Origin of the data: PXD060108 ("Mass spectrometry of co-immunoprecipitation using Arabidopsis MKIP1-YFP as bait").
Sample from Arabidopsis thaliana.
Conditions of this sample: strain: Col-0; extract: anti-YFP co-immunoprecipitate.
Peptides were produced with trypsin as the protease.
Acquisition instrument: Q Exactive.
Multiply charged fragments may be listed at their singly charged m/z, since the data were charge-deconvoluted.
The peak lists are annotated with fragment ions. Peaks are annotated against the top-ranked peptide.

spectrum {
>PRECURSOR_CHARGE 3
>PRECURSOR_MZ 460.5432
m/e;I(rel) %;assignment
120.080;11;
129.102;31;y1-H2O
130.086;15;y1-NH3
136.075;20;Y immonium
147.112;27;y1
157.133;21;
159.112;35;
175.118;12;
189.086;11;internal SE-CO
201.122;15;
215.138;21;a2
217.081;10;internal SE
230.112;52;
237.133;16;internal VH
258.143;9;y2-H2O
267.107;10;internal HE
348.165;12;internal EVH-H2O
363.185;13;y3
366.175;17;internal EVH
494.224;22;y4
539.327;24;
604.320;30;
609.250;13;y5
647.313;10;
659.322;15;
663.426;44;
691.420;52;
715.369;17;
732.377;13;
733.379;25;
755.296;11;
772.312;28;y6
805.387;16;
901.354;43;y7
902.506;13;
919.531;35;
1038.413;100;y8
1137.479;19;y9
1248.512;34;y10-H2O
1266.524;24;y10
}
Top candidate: LEVHEYDMSEK (90%) / IEVHEYDMSEK (5%)
These differ only by I and L, which have the same mass.
PTMs: none | Elemental formula: C59H90N14O22S | Calculated monoisotopic mass: 1378.6075 Da | Intensity explained: 52% | Order taken from the database: S9-E10